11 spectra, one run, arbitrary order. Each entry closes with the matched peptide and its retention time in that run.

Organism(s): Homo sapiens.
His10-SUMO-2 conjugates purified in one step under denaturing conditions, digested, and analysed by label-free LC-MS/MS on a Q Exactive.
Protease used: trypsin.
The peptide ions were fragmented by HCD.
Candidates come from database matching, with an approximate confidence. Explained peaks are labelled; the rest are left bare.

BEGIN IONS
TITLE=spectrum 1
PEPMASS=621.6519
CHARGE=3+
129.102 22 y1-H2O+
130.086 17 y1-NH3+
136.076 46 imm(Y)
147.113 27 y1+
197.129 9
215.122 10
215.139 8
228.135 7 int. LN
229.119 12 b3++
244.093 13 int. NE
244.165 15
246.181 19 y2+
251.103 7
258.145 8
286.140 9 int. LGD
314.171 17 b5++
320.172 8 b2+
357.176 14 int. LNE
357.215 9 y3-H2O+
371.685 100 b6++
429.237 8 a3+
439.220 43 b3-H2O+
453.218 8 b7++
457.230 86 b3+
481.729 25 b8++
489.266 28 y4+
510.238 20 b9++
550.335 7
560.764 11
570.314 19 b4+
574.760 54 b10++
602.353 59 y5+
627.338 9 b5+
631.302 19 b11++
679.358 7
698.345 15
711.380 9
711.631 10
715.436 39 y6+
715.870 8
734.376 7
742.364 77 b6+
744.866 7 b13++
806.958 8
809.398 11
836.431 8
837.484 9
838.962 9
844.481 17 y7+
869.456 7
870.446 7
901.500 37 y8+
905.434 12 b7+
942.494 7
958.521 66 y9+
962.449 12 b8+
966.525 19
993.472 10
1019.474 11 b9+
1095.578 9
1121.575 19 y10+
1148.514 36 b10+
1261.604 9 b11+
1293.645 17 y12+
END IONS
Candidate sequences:
#1 RYHLGDYGGEILNEVK (0.99)
Retention time: 56.9 min

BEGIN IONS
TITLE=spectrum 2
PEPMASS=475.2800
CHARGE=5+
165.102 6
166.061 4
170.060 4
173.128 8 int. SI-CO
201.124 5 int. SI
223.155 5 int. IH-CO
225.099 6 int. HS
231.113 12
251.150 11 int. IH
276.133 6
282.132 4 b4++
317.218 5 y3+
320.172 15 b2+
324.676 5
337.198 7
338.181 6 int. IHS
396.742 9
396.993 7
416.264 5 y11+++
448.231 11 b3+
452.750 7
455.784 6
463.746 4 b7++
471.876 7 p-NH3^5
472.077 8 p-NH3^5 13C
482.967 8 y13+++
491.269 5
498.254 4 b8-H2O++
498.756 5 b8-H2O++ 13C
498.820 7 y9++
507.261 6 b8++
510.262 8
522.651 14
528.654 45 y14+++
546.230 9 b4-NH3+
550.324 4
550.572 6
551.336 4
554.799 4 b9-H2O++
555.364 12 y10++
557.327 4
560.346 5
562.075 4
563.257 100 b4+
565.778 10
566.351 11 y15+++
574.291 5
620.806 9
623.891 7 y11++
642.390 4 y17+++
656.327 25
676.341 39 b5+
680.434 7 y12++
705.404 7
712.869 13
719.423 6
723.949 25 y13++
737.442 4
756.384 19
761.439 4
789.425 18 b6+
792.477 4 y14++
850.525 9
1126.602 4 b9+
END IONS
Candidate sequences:
#1 RYQDIIHSIHLARKPNLGLK (0.99)
Retention time: 51.9 min

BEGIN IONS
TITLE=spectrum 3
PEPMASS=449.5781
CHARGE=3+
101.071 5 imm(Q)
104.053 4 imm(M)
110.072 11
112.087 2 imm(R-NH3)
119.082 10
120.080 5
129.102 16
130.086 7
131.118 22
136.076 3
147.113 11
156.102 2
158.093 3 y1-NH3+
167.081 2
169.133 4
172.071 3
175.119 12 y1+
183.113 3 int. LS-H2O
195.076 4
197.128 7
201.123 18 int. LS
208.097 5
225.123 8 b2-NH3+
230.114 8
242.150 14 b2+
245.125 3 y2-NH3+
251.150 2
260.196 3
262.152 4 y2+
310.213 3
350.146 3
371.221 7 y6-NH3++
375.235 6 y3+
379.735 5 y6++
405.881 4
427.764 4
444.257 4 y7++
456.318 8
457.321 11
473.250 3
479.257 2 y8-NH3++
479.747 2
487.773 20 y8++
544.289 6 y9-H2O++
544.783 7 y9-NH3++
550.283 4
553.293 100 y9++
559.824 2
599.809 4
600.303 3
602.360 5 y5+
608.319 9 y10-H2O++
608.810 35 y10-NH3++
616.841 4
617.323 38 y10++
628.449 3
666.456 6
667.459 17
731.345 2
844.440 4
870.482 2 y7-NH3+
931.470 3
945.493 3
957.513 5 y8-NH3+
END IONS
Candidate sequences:
#1 LQMSERNILSR (0.99)
Retention time: 41.8 min

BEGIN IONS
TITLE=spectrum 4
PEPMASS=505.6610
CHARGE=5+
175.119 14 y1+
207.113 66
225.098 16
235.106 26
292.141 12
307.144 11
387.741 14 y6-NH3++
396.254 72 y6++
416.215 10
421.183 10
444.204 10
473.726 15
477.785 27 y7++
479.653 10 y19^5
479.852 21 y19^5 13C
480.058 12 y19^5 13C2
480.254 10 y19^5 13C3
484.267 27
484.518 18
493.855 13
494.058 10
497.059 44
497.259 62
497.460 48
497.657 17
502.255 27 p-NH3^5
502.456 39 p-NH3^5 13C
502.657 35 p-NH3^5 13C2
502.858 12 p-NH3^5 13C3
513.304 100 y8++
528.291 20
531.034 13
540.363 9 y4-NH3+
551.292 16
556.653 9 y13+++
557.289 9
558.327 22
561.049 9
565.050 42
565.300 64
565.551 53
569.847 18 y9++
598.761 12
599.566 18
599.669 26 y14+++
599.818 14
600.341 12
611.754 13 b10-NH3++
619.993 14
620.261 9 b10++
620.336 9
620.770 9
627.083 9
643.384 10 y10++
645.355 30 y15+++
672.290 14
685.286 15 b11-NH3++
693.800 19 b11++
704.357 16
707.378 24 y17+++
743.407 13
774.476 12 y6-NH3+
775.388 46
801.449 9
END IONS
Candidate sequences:
#1 [Carbamyl]-SHHGEHERPEFIAYPHLRIR (0.99)
Retention time: 43.1 min

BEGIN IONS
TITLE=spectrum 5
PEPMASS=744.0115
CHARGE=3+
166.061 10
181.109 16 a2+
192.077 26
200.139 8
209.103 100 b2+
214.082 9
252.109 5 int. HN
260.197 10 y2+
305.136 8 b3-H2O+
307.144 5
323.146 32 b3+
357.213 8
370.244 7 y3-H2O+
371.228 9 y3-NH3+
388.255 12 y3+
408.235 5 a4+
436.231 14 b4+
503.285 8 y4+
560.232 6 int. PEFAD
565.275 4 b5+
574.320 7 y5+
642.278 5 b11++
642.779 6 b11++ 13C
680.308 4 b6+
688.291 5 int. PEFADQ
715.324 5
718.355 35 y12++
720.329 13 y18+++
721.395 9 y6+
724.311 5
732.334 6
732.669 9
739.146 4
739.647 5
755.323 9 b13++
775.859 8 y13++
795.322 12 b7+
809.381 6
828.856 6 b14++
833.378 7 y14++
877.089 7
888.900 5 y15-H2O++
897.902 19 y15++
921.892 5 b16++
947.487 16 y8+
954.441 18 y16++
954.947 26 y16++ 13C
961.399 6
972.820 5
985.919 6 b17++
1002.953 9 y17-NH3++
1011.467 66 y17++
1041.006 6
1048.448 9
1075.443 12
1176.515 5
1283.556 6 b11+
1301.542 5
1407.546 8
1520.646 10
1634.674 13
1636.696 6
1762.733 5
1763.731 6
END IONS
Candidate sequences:
#1 AHNIEDDSRMNPEFADQIK (0.99)
Retention time: 45.6 min

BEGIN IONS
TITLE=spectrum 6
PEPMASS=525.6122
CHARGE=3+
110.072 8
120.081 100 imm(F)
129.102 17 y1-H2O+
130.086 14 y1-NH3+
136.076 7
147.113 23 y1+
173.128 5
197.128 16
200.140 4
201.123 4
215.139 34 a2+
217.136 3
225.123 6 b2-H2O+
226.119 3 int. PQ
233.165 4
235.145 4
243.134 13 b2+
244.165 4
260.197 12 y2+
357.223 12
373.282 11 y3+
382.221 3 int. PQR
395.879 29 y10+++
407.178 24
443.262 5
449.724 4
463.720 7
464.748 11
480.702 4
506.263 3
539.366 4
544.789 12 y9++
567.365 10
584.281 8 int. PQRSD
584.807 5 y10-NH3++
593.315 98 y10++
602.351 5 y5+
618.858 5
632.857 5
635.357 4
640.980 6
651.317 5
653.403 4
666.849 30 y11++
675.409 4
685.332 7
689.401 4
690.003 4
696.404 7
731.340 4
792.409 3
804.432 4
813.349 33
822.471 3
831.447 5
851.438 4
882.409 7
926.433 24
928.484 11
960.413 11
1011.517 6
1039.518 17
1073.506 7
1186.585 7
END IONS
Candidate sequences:
#1 ELFPQRSDNDLLK (0.99)
Retention time: 51.9 min

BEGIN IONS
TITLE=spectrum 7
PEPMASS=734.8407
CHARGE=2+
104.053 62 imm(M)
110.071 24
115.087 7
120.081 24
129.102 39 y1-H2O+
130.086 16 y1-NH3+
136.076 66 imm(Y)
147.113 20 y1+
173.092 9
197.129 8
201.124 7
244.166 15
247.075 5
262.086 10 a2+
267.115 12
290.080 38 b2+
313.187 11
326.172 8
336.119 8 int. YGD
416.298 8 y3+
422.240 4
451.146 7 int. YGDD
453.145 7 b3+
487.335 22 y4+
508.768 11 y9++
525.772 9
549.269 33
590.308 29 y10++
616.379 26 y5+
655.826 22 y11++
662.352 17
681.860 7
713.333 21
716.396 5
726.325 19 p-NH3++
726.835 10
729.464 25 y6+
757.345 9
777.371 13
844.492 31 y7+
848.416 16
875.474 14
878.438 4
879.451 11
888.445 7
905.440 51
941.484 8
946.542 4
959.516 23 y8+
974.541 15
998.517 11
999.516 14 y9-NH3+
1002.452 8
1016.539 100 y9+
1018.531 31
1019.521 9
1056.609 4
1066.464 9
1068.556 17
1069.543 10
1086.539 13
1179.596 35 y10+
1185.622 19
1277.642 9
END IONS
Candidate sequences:
#1 [Carbamyl]-DMYGDDLEARIK (0.99)
Another precursor seems to contribute: ATPRLASTNSSVLGADLPSSMK (3+, m/z 735.05): 173.092 (b2+) | 549.269 (y5+) | 662.352 (y6+) | 848.416 (y8+) | 905.440 (y9+) | 1018.531 (y10+) | 1185.622 (b12+)
Retention time: 56.0 min

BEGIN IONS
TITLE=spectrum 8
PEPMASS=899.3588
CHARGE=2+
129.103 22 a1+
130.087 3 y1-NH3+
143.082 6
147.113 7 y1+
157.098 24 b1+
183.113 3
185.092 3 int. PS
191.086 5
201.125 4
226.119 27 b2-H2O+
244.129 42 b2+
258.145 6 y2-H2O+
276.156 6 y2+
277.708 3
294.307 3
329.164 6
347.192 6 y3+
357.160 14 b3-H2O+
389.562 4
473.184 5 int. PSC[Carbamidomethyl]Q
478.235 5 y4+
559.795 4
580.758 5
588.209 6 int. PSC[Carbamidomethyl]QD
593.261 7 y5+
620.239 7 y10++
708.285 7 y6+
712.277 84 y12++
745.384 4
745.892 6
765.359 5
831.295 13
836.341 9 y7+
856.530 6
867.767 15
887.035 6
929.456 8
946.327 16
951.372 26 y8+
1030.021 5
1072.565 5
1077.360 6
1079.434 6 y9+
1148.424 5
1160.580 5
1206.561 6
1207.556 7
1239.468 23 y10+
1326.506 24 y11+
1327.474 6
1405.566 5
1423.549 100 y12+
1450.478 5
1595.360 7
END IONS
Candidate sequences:
#1 [Carbamyl]-ISMPSC[Carbamidomethyl]QDQDDMAEK (0.99)
Retention time: 53.0 min

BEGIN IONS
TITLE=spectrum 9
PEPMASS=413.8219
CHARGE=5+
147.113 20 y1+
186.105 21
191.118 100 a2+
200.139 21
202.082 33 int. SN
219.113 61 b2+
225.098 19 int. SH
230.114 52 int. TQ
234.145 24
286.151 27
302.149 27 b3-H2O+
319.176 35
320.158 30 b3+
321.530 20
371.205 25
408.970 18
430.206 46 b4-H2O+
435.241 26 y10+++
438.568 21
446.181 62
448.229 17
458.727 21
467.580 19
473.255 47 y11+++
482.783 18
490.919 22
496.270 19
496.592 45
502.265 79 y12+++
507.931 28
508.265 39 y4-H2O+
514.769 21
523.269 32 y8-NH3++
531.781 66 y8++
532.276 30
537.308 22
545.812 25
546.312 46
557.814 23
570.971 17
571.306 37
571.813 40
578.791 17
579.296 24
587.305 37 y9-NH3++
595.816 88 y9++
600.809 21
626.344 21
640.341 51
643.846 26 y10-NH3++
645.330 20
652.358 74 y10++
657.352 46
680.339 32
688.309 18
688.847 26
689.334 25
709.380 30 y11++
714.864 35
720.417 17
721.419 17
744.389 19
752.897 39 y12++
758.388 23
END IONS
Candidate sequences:
#1 AFTQLSNLQSHRRQHNK (0.99)
Retention time: 22.8 min

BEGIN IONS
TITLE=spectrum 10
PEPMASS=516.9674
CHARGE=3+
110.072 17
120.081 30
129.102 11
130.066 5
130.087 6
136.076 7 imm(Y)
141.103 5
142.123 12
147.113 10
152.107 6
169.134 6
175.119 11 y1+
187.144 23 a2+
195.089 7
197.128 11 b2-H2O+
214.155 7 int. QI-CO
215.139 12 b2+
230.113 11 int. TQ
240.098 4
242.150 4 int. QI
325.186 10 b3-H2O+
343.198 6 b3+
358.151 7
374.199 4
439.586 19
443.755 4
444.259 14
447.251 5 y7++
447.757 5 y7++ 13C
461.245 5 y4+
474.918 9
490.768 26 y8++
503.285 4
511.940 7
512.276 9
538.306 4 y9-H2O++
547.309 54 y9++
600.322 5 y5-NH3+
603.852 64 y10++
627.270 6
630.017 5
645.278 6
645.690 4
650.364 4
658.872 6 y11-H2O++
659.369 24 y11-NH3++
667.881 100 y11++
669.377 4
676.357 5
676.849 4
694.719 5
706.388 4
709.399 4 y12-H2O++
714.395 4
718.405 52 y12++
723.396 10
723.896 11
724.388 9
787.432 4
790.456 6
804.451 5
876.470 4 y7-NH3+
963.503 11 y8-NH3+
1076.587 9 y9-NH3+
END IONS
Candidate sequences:
#1 LTQILSYLRQGTR (0.99)
Retention time: 60.0 min

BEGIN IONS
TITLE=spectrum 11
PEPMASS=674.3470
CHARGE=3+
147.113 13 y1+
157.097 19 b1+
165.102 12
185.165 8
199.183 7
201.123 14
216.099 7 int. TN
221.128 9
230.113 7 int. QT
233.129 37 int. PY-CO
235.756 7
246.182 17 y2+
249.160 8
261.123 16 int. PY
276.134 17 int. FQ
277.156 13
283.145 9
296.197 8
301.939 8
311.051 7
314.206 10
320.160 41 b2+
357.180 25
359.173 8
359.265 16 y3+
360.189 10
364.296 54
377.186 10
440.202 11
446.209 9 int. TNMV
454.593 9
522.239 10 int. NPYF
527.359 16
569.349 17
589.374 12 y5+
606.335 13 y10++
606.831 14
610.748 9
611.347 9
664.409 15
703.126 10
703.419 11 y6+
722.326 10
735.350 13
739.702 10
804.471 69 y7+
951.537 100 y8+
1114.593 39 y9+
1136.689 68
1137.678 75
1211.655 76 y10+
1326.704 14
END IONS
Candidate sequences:
#1 [Carbamyl]-LYFQTNPYFTNMVIVK (0.99)
Retention time: 99.5 min